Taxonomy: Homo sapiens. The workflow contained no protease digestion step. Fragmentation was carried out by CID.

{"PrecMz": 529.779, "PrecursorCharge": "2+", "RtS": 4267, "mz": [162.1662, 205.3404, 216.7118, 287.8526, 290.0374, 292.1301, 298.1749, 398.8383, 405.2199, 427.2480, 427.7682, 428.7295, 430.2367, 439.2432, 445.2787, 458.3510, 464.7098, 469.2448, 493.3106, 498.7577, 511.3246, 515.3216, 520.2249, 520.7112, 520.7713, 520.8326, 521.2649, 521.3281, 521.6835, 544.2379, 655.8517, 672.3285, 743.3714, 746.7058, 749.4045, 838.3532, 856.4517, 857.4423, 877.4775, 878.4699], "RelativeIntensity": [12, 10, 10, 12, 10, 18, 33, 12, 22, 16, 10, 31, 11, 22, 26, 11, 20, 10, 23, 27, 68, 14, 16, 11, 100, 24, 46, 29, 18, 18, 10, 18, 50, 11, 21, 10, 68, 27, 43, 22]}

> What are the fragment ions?
544.2379 = y4, 672.3285 = y5 +K, 743.3714 = y6 +A, 856.4517 = y7 +I, 428.7295 = y7^2, 515.3216 = b5, 749.4045 = b7 +YA, 877.4775 = b8 +Q, 439.2432 = b8^2, 292.1301 = y2-H2O, 298.1749 = b3-H2O, 430.2367 = b8-H2O^2, 520.7713 = precursor-H2O^2, 521.2649 = precursor-NH3^2

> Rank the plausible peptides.
TTIAKYAQY (confidence 99%)

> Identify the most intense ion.
m/z 520.7713 is identified as precursor-H2O^2, representing the whole peptide after loss of water.